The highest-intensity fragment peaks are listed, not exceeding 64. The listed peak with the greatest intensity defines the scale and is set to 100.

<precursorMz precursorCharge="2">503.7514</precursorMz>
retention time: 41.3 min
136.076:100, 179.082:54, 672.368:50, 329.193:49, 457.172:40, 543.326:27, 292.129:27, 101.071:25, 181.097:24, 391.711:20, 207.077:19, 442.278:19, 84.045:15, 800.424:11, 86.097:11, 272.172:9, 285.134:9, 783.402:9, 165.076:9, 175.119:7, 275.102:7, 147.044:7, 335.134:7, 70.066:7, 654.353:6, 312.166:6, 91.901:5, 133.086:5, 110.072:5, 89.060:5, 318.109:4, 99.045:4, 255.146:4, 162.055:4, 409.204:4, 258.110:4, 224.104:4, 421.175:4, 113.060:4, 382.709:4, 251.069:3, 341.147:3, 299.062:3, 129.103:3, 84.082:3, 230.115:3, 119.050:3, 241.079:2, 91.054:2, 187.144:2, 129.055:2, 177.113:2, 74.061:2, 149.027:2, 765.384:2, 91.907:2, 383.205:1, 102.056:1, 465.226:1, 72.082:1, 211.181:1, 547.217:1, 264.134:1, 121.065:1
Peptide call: (+43.01)-YQETLGPR
Match confidence: near certain
Formula: C43H67N13O15
Mass error: +0.3 ppm
Precursor neutral mass: 1005.488 Da
What each peak is: 70.066 is immonium P, 74.061 is immonium T, 84.045 is immonium E-H2O, 86.097 is immonium L/I, 101.071 is immonium Q, 102.056 is immonium E, 136.076 is immonium Y, 175.119 is y1, 179.082 is a1, 207.077 is b1, 230.115 is internal QE-CO, 255.146 is y2-NH3, 258.110 is internal QE, 272.172 is y2, 312.166 is y3-NH3, 318.109 is b2-NH3, 329.193 is y3, 335.134 is b2, 391.711 is y7-H2O++, 442.278 is y4, 543.326 is y5, 547.217 is b4-H2O, 654.353 is y6-H2O, 672.368 is y6, 783.402 is y7-NH3, 800.424 is y7

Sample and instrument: The biological material was derived from Homo sapiens. Proteins were digested with trypsin. MS2 fragmentation method: HCD.